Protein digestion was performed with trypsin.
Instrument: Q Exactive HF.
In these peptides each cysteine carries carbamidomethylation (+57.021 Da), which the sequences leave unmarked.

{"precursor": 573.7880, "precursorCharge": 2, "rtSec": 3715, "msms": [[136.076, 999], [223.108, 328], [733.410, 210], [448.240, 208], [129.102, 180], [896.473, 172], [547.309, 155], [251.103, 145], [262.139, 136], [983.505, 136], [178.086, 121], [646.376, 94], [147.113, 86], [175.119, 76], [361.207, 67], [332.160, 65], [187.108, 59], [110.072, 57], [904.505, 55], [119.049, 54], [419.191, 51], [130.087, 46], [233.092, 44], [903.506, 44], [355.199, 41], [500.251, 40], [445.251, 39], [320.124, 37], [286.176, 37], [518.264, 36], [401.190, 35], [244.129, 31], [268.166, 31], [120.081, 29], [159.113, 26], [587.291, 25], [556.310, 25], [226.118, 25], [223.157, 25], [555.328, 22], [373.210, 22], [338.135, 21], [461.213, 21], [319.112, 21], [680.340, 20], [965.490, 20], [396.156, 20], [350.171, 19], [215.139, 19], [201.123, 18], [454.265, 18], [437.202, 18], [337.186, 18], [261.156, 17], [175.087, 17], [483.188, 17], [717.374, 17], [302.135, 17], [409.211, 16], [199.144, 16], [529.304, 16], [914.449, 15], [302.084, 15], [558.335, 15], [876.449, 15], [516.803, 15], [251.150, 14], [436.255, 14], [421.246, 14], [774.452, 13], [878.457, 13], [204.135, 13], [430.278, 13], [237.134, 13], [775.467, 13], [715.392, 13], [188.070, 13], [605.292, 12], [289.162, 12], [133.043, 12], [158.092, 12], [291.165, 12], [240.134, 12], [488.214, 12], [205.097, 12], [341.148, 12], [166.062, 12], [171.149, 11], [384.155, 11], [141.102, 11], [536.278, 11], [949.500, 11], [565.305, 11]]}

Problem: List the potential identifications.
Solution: YSYSVVSVDK (very strong, 99%)

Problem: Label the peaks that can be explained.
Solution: 136.076 is immonium Y; 223.108 is a2; 733.410 is y7; 448.240 is y4; 129.102 is y1-H2O; 896.473 is y8; 547.309 is y5; 251.103 is b2; 262.139 is y2; 983.505 is y9; 646.376 is y6; 147.113 is y1; 361.207 is y3; 332.160 is internal YSV-H2O; 187.108 is internal SV; 130.087 is y1-NH3; 233.092 is b2-H2O; 320.124 is internal SYS-H2O; 286.176 is internal SVV; 244.129 is y2-H2O; 268.166 is internal SVV-H2O; 159.113 is internal SV-CO; 373.210 is internal SVVS; 338.135 is internal SYS; 965.490 is y9-H2O; 396.156 is b3-H2O; 350.171 is internal YSV; 437.202 is internal SYSV; 483.188 is b4-H2O; 302.135 is internal SVD; 199.144 is internal VV; 878.457 is y8-H2O; 715.392 is y7-H2O; 171.149 is internal VV-CO

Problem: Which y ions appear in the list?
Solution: y1, y2, y3, y4, y5, y6, y7, y8 and y9.

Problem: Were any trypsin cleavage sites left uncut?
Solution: It has none.

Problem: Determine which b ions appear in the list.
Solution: b2.